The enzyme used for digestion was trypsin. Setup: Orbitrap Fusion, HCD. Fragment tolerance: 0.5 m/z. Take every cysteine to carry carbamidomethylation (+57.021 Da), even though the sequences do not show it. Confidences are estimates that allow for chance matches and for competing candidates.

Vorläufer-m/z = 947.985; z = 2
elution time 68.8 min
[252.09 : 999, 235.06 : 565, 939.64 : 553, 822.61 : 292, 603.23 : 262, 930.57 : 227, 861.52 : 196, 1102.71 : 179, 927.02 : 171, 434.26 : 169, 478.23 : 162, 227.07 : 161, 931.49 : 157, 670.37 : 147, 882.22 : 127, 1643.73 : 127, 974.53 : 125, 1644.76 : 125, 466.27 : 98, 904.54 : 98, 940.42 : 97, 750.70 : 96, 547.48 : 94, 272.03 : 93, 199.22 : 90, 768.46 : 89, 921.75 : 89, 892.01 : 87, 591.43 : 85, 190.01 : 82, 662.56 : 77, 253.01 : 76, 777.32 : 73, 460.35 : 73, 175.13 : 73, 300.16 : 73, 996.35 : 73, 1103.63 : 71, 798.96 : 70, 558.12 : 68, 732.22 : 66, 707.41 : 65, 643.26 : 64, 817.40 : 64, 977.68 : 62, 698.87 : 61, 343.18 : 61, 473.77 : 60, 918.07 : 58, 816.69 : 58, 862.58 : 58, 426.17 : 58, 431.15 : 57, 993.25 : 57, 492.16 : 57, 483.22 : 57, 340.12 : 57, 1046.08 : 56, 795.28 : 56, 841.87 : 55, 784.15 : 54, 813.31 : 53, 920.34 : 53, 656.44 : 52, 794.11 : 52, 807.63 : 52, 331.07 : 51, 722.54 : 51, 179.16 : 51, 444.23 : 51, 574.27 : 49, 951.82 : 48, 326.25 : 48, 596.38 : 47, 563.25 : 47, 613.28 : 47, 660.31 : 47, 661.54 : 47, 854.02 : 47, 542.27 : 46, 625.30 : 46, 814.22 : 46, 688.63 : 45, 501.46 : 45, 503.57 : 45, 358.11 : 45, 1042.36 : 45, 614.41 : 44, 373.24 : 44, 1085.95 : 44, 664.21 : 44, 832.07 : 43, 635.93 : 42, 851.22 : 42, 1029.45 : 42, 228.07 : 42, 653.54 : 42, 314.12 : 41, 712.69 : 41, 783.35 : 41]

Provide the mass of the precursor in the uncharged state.
1893.955 Da, the result of (m/z minus 1.00728) times 2.

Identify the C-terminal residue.
Residue: arginine (R).

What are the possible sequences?
NHPEISDGAISNLIGTTR
P(correct): 0.99
Other contenders: none close

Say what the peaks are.
175.13 → y1+
235.06 → b2-NH3+
252.09 → b2+
331.07 → b3-H2O+
434.26 → y4+
460.35 → b4-H2O+
478.23 → b4+
547.48 → y5+
563.25 → a5+
574.27 → b5-NH3+
591.43 → b5+
822.61 → y16++
861.52 → y8+
862.58 → y8+ 13C
882.22 → y17-H2O++
974.53 → y9+
1102.71 → y11+
1643.73 → y16+
1644.76 → y16+ 13C

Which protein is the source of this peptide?
Cytoplasmic protein (HKX05_08820, A0A147HSG4, Sphingomonas sanguinis), residues 111 to 128 (other genes whose proteins hold it: 1).

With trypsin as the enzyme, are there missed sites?
Missed sites: 0.

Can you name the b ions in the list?
b2, b4 and b5.

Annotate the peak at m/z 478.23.
The peak at m/z 478.23 is b4+: the first 4 residues (NHPE), charge 1+.